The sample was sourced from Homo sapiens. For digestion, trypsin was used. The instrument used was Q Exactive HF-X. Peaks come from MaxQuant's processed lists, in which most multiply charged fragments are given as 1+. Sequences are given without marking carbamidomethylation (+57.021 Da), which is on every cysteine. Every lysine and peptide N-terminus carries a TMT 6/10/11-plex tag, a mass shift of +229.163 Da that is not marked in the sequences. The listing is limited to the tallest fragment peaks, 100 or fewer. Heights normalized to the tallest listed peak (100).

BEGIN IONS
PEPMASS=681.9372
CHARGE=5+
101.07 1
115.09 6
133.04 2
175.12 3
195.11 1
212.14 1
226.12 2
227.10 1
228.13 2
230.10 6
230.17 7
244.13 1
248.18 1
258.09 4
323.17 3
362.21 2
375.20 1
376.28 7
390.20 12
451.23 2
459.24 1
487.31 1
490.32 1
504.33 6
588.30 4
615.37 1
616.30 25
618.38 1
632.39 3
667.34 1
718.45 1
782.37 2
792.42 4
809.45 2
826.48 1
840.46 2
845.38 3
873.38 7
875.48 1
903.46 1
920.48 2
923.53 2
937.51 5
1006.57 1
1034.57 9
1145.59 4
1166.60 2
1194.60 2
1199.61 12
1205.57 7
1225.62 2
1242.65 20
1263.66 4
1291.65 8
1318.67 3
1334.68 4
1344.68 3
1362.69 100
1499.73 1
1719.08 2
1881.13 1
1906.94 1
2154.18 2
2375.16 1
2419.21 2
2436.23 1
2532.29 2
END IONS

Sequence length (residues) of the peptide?
The peptide has 22 residues.

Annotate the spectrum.
101.07 [immonium Q] | 133.04 [immonium C(cam)] | 230.17 [tag ion] | 323.17 [int. PQP] | 362.21 [a1+] | 376.28 [y1+] | 390.20 [b1+] | 451.23 [int. PPQQ] | 487.31 [y2-NH3+] | 504.33 [y2+] | 588.30 [a3+] | 615.37 [y3-NH3+] | 616.30 [b3+] | 632.39 [y3+] | 792.42 [y4+] | 809.45 [int. PPPKC] | 840.46 [int. PKCPQ] | 845.38 [a5+] | 873.38 [b5+] | 903.46 [y5-NH3+] | 920.48 [y5+] | 937.51 [int. PPKCPQ] | 1145.59 [y7+] | 1225.62 [y8-NH3+] | 1242.65 [y8+] | 1499.73 [y10+] | 1906.94 [b12+] | 2419.21 [y16-NH3+] | 2436.23 [y16+]

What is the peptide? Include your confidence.
CPEPCPPPKCPQPCPPQQCQQK (confidence 99%)